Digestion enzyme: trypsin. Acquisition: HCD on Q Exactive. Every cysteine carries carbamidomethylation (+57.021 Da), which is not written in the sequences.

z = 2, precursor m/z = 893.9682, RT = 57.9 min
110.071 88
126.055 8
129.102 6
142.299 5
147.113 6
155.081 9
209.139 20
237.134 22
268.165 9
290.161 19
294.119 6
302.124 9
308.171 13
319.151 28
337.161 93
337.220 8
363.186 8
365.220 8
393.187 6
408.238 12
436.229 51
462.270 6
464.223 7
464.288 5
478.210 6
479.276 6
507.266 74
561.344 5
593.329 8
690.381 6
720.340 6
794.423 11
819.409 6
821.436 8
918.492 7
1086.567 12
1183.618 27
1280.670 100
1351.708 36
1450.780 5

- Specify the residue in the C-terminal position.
  Residue: lysine (K).

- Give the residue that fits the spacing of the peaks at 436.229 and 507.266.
  The residue matching the gap of 71.037 is alanine (A), residue mass 71.037.

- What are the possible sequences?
  #1 AQHVAPPPGIVEIDSEK | confident, 99%

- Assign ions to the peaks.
  y1 +K 147.113; y3 +SE 363.186; y4 +D 478.210; y6 +EI 720.340; y7 +V 819.409; y10 +PGI 1086.567; y11 +P 1183.618; y12 +P 1280.670; y13 +A 1351.708; y14 +V 1450.780; y15 2+ +H 794.423; b3 +AQH 337.161; b4 +V 436.229; b5 +A 507.266; y1-H2O 129.102; b3-H2O 319.151; a4 408.238; PG internal 155.081; HV-CO internal 209.139; HV internal 237.134; VAP internal 268.165; HVA internal 308.171; VAPP internal 365.220; PPPGI internal 462.270; PPGIV internal 464.288; PPGIVE internal 593.329; immonium H 110.071

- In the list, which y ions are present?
  y1, y3, y4, y6, y7, y10, y11, y12, y13, y14 and y15.

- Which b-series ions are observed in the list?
  b3, b4 and b5.

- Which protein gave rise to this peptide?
  AT-rich interactive domain-containing protein 2 (ARID2, Q68CP9), residues 506 to 522.